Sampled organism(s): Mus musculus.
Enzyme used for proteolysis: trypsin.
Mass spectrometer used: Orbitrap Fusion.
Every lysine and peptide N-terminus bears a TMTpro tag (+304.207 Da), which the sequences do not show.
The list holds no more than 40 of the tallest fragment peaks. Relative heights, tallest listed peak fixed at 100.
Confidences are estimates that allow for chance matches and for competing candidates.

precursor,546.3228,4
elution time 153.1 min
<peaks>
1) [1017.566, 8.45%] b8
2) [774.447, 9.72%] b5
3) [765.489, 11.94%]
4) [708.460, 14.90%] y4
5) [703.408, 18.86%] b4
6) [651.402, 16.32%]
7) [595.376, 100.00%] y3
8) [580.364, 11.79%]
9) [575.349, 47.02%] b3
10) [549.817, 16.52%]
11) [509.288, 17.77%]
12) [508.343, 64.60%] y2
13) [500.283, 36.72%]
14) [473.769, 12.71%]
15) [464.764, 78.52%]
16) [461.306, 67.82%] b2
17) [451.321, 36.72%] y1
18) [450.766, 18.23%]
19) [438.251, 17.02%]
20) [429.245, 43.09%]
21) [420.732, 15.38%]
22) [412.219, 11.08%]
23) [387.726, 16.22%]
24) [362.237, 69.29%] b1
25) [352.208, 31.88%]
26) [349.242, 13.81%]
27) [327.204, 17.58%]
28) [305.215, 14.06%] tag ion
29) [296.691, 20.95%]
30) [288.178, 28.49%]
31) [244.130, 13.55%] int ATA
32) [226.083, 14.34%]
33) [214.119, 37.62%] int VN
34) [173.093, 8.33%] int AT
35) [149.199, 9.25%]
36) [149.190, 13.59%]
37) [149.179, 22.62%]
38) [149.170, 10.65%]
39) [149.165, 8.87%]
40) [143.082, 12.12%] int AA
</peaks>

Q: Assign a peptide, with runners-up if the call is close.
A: GVNQATAAVVASTISGK (0.99)